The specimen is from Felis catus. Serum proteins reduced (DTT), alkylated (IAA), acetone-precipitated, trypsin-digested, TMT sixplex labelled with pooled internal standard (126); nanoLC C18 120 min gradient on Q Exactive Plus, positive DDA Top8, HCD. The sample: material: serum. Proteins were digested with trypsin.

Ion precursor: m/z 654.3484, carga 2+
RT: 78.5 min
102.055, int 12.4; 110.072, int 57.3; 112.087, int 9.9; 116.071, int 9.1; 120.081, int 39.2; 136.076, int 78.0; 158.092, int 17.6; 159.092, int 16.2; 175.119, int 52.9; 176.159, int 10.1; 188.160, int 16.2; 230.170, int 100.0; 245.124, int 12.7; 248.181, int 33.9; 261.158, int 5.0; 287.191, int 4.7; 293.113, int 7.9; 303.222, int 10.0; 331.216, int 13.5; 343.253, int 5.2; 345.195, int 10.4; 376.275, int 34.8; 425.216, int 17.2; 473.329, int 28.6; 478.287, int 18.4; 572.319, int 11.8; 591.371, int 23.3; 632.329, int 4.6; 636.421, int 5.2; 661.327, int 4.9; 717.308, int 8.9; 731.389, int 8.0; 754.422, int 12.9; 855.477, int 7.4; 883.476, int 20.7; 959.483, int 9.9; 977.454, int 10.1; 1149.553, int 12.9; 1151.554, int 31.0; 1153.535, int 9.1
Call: [TMT6plex]-TFLYEYSR
How sure: 0.99
Lower-ranked matches: none
Modifications: a TMT 6/10/11-plex tag on the N-terminus | Formula: C59[13C]4H91N12[15N]O17 | Calculated monoisotopic mass: 1306.6760 Da | Explained intensity: 60% | Observed mass: 1306.682 Da
Peak annotations:
* 175.12 = y_1
* 425.22 = y_3
* 717.31 = y_5
* 977.45 = y_7
* 331.22 = b_1
* 478.29 = b_2
* 591.37 = b_3
* 754.42 = b_4
* 883.48 = b_5
* 158.09 = y_1-NH3
* 245.12 = y_2-NH3
* 303.22 = a_1
* 855.48 = a_5
* 261.16 = FL internal
* 293.11 = YE internal
* 102.06 = immonium E
* 112.09 = immonium R-NH3
* 120.08 = immonium F
* 136.08 = immonium Y
* 230.17 = intact tag